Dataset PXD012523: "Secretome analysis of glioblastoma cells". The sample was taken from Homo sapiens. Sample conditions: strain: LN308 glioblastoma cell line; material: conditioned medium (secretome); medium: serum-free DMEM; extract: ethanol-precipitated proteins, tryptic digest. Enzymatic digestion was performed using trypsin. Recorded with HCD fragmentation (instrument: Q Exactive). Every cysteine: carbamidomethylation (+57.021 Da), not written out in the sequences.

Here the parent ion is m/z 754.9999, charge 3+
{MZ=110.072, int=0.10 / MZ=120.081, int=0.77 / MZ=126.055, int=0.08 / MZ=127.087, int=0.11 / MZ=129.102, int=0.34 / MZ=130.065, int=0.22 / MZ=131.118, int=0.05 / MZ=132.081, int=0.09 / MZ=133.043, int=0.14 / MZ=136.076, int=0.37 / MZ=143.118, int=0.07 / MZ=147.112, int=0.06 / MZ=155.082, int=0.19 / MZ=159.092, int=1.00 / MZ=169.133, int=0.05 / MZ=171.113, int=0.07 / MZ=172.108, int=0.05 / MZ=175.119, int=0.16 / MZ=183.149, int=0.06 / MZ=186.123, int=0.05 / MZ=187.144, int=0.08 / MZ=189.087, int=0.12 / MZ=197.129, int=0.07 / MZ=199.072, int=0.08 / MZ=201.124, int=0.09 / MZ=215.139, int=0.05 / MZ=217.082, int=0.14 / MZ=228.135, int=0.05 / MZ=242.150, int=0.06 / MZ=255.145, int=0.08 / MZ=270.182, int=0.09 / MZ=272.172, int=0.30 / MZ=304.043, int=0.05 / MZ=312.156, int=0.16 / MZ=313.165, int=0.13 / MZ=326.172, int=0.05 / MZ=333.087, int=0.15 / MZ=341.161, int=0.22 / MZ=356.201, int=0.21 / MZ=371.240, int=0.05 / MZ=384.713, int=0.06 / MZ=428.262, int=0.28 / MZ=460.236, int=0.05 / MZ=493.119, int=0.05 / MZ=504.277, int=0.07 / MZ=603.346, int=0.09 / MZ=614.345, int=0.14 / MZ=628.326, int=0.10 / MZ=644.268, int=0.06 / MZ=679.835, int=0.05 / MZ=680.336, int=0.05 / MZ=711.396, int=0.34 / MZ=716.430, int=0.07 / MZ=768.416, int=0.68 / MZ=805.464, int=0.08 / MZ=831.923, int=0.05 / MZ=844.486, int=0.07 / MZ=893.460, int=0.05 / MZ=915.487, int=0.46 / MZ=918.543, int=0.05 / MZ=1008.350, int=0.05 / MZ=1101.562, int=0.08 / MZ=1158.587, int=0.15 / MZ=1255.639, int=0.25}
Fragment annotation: imm F at 120.081; internal-PG-CO at 127.087; imm C(cam) at 133.043; internal-PG at 155.082; imm W at 159.092; internal-VP-CO at 169.133; y1 at 175.119; y3++ at 186.123; internal-TL-CO at 187.144; a2 at 189.087; internal-VP at 197.129; b2-H2O at 199.072; internal-TL at 215.139; b2 at 217.082; y2-NH3 at 255.145; y2 at 272.172; b3-H2O at 312.156; internal-CGD at 333.087; internal-WPG at 341.161; y6++ at 356.201; y3 at 371.240; y7++ at 384.713; y4 at 428.262; internal-CGDC at 493.119; y5 at 614.345; y11++ at 628.326; y6 at 711.396; y7 at 768.416; y8 at 915.487; b8 at 1008.350; y9 at 1101.562; y10 at 1158.587; y11 at 1255.639
Likeliest peptide: DTLCGDCWPGWFGPWGVPR
ID confidence: almost certain, 99%
Close rivals: none found
Theoretical neutral mass: 2261.9775 Da; Error: +0.2 ppm; Intensity explained: 71%; Bonds covered: 12 of 18; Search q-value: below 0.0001; Protein: Tumor necrosis factor receptor superfamily member 19L (RELT, Q969Z4); Position in protein: 87-105; Species: Homo sapiens; Observed mass: 2261.978 Da; Order not shown by the fragments: D1-T2, L3-W8